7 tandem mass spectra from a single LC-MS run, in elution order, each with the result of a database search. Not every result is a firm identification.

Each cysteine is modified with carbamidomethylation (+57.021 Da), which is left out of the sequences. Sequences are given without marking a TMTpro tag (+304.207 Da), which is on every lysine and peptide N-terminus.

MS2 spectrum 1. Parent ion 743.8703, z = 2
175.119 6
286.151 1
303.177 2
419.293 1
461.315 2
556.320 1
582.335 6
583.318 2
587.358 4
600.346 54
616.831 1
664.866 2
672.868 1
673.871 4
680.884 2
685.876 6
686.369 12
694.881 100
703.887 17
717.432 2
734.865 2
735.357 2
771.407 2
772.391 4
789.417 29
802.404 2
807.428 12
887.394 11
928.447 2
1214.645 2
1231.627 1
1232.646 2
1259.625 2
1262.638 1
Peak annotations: 175.12: y1 +R, 303.18: y2 +Q, 600.35: y5 +PTV, 802.40: y7 +SD, 461.32: b1 +R, 887.39: b5, 286.15: y2-17, 582.34: y5-18, 583.32: y5-17, 928.45: y9-98, 587.36: b3-98, 789.42: b5-98, 1214.65: b9-98, 694.88: parent-98^2, 734.87: parent-18^2, 735.36: parent-17^2
Peptide call: RGS(ph)SDPTVQR (fairly high, 95%)
Modified residues: phosphorylation on S3
Calculated mass: 1485.7262 Da

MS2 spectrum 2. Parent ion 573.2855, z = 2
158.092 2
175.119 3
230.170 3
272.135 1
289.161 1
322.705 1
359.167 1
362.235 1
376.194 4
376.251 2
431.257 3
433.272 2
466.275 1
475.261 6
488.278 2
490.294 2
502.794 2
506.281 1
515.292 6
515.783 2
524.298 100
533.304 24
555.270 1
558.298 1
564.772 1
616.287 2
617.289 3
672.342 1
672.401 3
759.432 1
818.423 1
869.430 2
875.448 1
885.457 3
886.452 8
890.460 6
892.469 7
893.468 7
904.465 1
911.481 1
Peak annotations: 175.12: y1 +R, 289.16: y3 +GG, 376.19: y4 +S, 475.26: y5 +V, 376.25: b1 +A, 490.29: b2 +N, 158.09: y1-17, 272.14: y3-17, 359.17: y4-17, 558.30: y6-98, 672.34: y7-98, 672.40: b4-98, 759.43: b5-98, 524.30: parent-98^2, 564.77: parent-17^2
Peptide call: ANT(ph)VSGGR (high, 99%)
Modified residues: phosphorylation on T3
Calculated mass: 1144.5562 Da

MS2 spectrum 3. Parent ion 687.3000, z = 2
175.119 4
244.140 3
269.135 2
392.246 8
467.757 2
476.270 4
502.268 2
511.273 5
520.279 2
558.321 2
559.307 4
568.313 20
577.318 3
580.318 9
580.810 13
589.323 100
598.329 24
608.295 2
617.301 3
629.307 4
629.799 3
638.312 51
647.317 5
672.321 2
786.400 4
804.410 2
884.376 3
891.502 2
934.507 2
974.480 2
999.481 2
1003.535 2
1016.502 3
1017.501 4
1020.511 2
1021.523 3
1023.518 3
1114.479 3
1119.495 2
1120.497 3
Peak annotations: 175.12: y1 +R, 392.25: b1 +S, 244.14: y2-98, 884.38: y7-98, 558.32: b3-98, 934.51: b6-98, 467.76: b6-98^2, 638.31: parent-98^2
Peptide call: SPS(ph)YGRS(ph)R (medium, 75%); alternatively S(ph)PSYGRS(ph)R (very low, 25%)

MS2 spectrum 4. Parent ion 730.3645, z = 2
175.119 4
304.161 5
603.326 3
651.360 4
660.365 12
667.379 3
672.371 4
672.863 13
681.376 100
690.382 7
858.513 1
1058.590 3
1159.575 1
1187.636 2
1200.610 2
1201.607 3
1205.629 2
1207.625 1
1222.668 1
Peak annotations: 175.12: y1 +R, 304.16: y2 +E, 858.51: b6-98, 1058.59: b8-98, 1187.64: b9-98, 681.38: parent-98^2
Peptide call: AGSRLS(ph)AEER (low, 50%); alternatively AGS(ph)RLSAEER (low, 40%)

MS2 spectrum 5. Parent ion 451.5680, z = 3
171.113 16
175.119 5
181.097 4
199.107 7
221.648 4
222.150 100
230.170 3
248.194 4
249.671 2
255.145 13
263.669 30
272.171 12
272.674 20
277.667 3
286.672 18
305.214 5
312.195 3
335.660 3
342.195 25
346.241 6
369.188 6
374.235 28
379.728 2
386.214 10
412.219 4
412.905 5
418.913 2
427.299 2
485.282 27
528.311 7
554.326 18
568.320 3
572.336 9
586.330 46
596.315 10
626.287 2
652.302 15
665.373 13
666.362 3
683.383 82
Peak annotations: 175.12: y1 +R, 272.17: y2 +P, 386.21: y3 +N, 485.28: y4 +V, 586.33: y5 +T, 683.38: y6 +P, 342.20: y6^2, 255.15: y2-17, 369.19: y3-17, 568.32: y5-18, 665.37: y6-18, 666.36: y6-17, 572.34: b3-98, 652.30: b3-18, 418.91: parent-98^3, 171.11: internal PT-28, 181.10: internal PT-18, 199.11: internal PT, 412.22: internal PTVN, 305.21: tag ion
Peptide call: S(ph)PTPTVNPR (high, 98%)
Modified residues: phosphorylation on S1
Calculated mass: 1351.6822 Da

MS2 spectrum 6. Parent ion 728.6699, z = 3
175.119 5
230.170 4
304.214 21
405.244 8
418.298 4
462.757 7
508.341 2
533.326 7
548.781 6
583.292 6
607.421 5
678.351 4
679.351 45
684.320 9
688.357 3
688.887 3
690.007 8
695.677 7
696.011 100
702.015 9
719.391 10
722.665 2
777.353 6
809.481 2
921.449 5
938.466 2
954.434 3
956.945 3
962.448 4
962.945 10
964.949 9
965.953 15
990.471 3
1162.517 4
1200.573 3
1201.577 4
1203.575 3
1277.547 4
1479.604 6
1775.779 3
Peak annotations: 175.12: y1 +R, 607.42: y2 +K, 304.21: y2^2, 809.48: y4 +SD, 405.24: y4^2, 462.76: y5^2 +D, 548.78: y7^2 +GD, 418.30: b1 +L, 533.33: b2 +D, 719.39: b4 +AD, 921.45: b6 +SD, 583.29: y8-98^2, 684.32: y10-98^2, 777.35: y12-98^2, 990.47: b7-98, 1162.52: b9-98, 1277.55: b10-98, 1479.60: b12-98, 696.01: parent-98^3, 722.67: parent-18^3
Peptide call: LDADSDS(ph)GDDSDKR (high, 99%)
Modified residues: phosphorylation on S7
Calculated mass: 2182.9876 Da

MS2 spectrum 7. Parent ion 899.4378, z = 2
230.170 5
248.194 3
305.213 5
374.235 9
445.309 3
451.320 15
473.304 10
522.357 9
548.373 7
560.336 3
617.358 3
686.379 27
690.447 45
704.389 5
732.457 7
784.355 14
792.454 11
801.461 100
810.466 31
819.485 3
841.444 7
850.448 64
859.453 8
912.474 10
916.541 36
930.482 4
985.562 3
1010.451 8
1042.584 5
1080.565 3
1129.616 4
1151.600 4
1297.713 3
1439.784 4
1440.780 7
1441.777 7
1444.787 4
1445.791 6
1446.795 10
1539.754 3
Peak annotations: 451.32: y1 +K, 522.36: y2 +A, 690.45: y4 +PA, 819.49: y5 +E, 916.54: y6 +P, 985.56: y7-98, 1042.58: y8-98, 1129.62: y9-98, 473.30: b2-98, 560.34: b3-98, 617.36: b4-98, 784.36: b5-98, 1010.45: b7-98, 850.45: parent-98^2, 305.21: tag ion
Peptide call: S(ph)VSGS(ph)PEPAAK (high, 99%)
Modified residues: phosphorylation on S1 and phosphorylation on S5
Calculated mass: 1796.8608 Da

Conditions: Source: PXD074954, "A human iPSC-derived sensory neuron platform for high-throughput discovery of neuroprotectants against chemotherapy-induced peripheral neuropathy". The sample was obtained from Homo sapiens. Sample conditions: run type: fraction series; extract: Fe-NTA phosphopeptide enrichment; fraction: 19. Digest: trypsin. MS/MS on Orbitrap Ascend, fragmentation by HCD.